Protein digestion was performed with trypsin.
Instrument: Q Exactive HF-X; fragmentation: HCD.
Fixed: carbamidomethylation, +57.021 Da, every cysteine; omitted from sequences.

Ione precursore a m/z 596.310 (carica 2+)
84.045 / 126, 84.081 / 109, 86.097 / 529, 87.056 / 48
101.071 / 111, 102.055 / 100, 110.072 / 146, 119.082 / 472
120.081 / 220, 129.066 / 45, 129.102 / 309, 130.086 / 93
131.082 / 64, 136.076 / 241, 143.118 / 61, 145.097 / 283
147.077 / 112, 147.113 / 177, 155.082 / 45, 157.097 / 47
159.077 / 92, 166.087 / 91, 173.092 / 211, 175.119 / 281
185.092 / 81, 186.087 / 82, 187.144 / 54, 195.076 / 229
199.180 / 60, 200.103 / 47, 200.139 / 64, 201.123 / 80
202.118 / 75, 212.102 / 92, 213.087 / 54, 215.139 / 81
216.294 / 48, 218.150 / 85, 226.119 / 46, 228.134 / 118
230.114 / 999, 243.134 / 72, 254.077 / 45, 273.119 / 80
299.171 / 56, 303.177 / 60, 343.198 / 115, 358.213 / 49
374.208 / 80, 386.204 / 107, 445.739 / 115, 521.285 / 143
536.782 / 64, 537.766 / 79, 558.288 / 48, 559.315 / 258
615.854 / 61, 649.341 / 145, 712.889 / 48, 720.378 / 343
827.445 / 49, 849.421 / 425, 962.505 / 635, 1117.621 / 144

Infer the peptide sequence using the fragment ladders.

Since the precursor at m/z 596.310 has charge 2+, its neutral mass is 1190.605 Da.

Series: y; read from: C-terminus; start: water plus a proton (19.018):
y1 175.119: +156.101 = R
y2 303.177: +128.058 = Q
y4 521.285: +218.108 = maybe A + F; order not shown
y5 649.341: +128.056 = Q
y6 720.378: +71.037 = A
y7 849.421: +129.043 = E
y8 962.505: +113.084 = L/I
Remainder from the last y ion to MH+: 229.11 = maybe Q + T; order not shown

b ions: N-terminus first, starting mass one proton (1.007):
b2 230.114: +229.107 = maybe Q + T; order not shown
b3 343.198: +113.084 = L/I

Together the steps give [229.107 Da]LEAQ[218.108 Da]QR, with each open stretch written as its mass. Mass does not tell L from I, so L stands for either.

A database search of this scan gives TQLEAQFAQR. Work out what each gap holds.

229.107: TQ, 229.106 by calculation
218.108: FA, 218.106 by calculation
Calculated mass 1190.604 Da; observed 1190.605 Da.

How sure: 99%
Peak identities: imm E-H2O at 84.045, imm L/I at 86.097, imm Q at 101.071, imm E at 102.055, imm F at 120.081, y1 at 175.119, int. AQ at 200.103, a2 at 202.118, b2-H2O at 212.102, b2-NH3 at 213.087, int. LE-CO at 215.139, b2 at 230.114, int. LE at 243.134, y2 at 303.177, b3 at 343.198, y4 at 521.285, y9-H2O 2+ at 536.782, y5 at 649.341, y6 at 720.378, y7 at 849.421, y8 at 962.505